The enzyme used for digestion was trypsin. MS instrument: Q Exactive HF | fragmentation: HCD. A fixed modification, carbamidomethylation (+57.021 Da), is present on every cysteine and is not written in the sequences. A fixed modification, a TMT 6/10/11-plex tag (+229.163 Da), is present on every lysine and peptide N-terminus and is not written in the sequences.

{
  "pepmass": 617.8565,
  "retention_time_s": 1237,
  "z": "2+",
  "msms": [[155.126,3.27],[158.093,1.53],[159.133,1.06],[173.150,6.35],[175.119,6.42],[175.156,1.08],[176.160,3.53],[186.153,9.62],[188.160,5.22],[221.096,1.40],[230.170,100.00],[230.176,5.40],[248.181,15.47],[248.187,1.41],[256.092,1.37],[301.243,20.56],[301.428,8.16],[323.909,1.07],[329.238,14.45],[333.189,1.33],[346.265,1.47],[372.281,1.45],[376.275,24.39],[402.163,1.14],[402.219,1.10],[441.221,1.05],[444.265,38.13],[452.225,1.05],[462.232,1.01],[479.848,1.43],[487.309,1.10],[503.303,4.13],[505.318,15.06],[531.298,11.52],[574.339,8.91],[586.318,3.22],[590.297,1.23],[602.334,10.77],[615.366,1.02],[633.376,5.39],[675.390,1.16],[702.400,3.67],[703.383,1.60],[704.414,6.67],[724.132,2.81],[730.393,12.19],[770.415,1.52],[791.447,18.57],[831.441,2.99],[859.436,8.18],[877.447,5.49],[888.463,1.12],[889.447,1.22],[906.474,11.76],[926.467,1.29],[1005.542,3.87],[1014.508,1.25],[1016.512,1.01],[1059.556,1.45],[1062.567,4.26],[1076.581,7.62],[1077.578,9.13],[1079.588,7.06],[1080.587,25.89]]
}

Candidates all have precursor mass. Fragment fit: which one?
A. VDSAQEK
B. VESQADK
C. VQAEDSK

A

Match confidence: almost certain, 99%
Labelled peaks:
230.170,intact tag
301.243,a1+
329.238,b1+
376.275,y1+
402.163,internal-DSAQ
444.265,b2+
487.309,y2-H2O+
503.303,a3+
505.318,y2+
531.298,b3+
574.339,a4+
602.334,b4+
615.366,y3-H2O+
633.376,y3+
702.400,a5+
704.414,y4+
730.393,b5+
791.447,y5+
831.441,a6+
859.436,b6+
888.463,y6-H2O+
889.447,y6-NH3+
906.474,y6+